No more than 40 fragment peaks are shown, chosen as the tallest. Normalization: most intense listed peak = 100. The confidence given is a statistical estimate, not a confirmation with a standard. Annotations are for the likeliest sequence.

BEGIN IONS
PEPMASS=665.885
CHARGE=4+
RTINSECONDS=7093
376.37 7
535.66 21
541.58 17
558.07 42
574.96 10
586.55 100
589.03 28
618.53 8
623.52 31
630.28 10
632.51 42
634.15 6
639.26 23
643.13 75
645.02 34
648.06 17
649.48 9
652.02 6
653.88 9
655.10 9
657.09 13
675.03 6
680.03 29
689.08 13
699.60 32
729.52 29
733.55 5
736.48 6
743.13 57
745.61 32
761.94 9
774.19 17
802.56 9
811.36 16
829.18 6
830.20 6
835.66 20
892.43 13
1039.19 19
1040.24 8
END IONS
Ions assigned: [(376.37, "y1"), (541.58, "y11+++"), (558.07, "y6++"), (586.55, "y7++ or a3"), (589.03, "b7++"), (623.52, "b8-H2O++"), (632.51, "b8++"), (634.15, "y8-H2O++"), (643.13, "y8++"), (645.02, "y13+++"), (680.03, "b9-H2O++"), (689.08, "b9++"), (699.60, "y9++"), (729.52, "b4"), (733.55, "y2"), (736.48, "b10-H2O++"), (743.13, "y10++"), (745.61, "b10++"), (774.19, "b11++"), (802.56, "y11-H2O++"), (811.36, "y11++"), (892.43, "b5")]
Candidate: (+229.16)-QQQDYFHSILGPGNIK(+229.16)K(+229.16)
Conf.: 0.99
PTMs: a TMT 6/10/11-plex tag on the N-terminus, a TMT 6/10/11-plex tag on K16 and a TMT 6/10/11-plex tag on K17
Formula: C113[13C]12H197N28[15N]3O32
Theoretical neutral mass: 2659.5055 Da
Explained intensity: 75%
Bond coverage: 10 of 16
Neutral mass: 2659.511 Da

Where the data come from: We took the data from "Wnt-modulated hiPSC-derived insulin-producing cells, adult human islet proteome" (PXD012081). Sample organism: Homo sapiens. Conditions of this sample: run type: fraction series; material: hiPSC-derived pancreatic endocrine cells and adult pancreatic islets (mixed in TMT pool); extract: basic pH reversed-phase peptide fraction. Digestion: trypsin. Acquisition: CID on Orbitrap Fusion. The fragment scans are low resolution (about ±0.5 m/z).